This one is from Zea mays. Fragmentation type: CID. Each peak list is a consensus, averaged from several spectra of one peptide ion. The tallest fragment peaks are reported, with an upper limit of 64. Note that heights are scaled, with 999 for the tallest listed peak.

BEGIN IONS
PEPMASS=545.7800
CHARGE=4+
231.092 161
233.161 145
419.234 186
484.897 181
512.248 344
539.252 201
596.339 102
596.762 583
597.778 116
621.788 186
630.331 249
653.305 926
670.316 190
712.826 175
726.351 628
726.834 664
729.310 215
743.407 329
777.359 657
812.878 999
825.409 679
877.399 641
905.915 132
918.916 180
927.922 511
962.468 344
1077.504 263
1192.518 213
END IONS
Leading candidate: VLITEATFLDDHVDVEHAR (prob. 0.99)
Modified residues: none
Formula: C96H150N26O32
Share of listed intensity explained: 80%
Backbone bonds with an ion: 12 of 18
Fragment assignments: internal TE (231.092), y12+++ (484.897), y4+ (512.248), y9++ (539.252), y10++ (596.762), y11++ (653.305), y6+ (726.351), y12++ (726.834), y13++ (777.359), y14++ (812.878), y7+ (825.409), y15++ (877.399), y16-H2O++ (918.916), y16++ (927.922), y8+ (962.468), y9+ (1077.504), y10+ (1192.518)